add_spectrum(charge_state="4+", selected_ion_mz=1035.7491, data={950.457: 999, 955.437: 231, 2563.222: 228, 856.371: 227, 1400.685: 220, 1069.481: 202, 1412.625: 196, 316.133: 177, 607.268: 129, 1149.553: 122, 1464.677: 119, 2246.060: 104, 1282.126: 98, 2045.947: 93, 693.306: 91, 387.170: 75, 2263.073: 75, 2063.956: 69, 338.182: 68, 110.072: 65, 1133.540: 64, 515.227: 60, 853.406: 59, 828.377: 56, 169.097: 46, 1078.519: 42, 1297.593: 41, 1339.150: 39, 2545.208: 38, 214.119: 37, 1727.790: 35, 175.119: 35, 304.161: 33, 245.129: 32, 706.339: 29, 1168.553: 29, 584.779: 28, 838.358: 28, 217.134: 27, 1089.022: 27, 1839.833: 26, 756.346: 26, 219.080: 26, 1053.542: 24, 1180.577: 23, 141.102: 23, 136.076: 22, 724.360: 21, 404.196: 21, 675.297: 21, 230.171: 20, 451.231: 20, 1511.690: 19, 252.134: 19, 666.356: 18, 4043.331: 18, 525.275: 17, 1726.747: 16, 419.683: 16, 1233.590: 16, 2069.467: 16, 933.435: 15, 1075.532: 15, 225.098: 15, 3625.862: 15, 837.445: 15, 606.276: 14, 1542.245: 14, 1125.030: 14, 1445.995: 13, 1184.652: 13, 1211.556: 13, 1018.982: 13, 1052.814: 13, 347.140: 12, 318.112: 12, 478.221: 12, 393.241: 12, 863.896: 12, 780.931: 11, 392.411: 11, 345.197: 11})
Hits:
1. [TMT6plex]-DTC[Carbamidomethyl]SYVNVEDVSGAISHLSLGEIPAM[Oxidation]AQPFVSSEER [secure]
PTMs: a TMT 6/10/11-plex tag on the N-terminus, carbamidomethylation on C3 and oxidation on M26 | Chemical formula: C174[13C]4H280N45[15N]O63S2 | Monoisotopic mass: 4138.9666 Da | Explained intensity: 84% | Organism: Homo sapiens | Order taken from the database: T2-C3, S12-H17, S19-E22, P24-M26, S32-E34
Peak labels: 110.07 is imm(H), 136.08 is imm(Y), 141.10 is internal PA-CO, 169.10 is internal PA, 175.12 is y(1), 214.12 is internal VN, 217.13 is internal PF-CO, 219.08 is internal AM[Oxidation], 225.10 is internal SH, 230.17 is tag ion, 245.13 is internal PF, 304.16 is y(2), 316.13 is internal PAM[Oxidation], 338.18 is internal ISH, 345.20 is b(1), 347.14 is internal M[Oxidation]AQ, 387.17 is internal PAM[Oxidation]A, 515.23 is internal PAM[Oxidation]AQ, 606.28 is b(3), 607.27 is y(5), 675.30 is b(4)-H2O, 693.31 is b(4), 706.34 is y(6), 828.38 is a(5), 838.36 is b(5)-H2O, 853.41 is y(7), 856.37 is b(5), 933.44 is y(8)-NH3, 950.46 is y(8), 955.44 is b(6), 1069.48 is b(7), 1078.52 is y(9), 1089.02 is b(18)(2+), 1149.55 is y(10), 1168.55 is b(8), 1180.58 is b(20)-NH3(2+), 1297.59 is b(9), 1400.69 is y(13)-CH4SO, 1412.63 is b(10), 1464.68 is y(13), 1511.69 is b(11), 2045.95 is b(17)-H2O, 2063.96 is b(17), 2246.06 is b(19)-H2O, 2545.21 is b(22)-H2O, 2563.22 is b(22)

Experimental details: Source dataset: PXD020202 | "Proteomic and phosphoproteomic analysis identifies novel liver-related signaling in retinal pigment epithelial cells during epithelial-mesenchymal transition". Species sampled: Homo sapiens. Sample details: strain: hiPSC-derived retinal pigment epithelium (from IMR-90 fibroblast iPSCs); material: cells. Enzymatic digestion was performed using trypsin. The experiment used Q Exactive as its mass spectrometer. The peak lists were processed by MaxQuant, which moves fragments of known charge to their 1+ m/z.